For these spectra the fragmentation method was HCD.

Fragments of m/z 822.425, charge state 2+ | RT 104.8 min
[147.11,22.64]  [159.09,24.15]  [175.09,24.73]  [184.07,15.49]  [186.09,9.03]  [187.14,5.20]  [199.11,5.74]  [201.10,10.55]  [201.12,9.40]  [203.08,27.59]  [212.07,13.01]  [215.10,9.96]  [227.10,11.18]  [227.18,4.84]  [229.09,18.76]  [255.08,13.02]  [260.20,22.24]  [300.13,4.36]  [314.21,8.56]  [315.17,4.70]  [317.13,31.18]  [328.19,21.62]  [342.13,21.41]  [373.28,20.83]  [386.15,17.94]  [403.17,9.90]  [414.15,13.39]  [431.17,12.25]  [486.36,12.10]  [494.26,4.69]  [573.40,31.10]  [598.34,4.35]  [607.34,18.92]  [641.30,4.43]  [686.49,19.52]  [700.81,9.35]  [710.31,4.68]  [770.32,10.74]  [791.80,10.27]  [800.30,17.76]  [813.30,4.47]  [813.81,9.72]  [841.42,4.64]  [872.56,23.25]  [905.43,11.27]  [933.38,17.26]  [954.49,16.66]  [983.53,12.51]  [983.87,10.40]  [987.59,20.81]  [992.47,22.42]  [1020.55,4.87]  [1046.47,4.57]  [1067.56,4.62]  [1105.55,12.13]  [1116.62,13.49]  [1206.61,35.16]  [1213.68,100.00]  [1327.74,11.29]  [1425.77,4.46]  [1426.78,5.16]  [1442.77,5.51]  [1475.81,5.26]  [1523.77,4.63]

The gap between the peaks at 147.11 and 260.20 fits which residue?
The step is 113.09; leucine or isoleucine (L/I) has residue mass 113.08 and matches it.

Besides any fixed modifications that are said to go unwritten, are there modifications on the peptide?
No modifications to list.

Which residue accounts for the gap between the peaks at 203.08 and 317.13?
The step is 114.05; asparagine (N) has residue mass 114.04 and matches it.

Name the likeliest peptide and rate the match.
MANNPEDWLSLLLK (99%)

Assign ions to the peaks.
1213.68 = y10 | 317.13 = b3 | 573.40 = y5 | 203.08 = b2 | 175.09 = a2 | 159.09 = imm W | 872.56 = y7 | 147.11 = y1 | 260.20 = y2 | 342.13 = int PED | 373.28 = y3 | 987.59 = y8 | 686.49 = y6 | 607.34 = y10²⁺ | 229.09 = int NN | 1116.62 = y9 | 414.15 = b4-NH3 | 431.17 = b4 | 486.36 = y4 | 227.10 = int PE | 201.10 = int NN-CO | 403.17 = a4 | 201.12 = int LS | 186.09 = int AN | 314.21 = int LSL | 199.11 = int PE-CO | 227.18 = int LL | 300.13 = int ANN | 598.34 = y10-H2O²⁺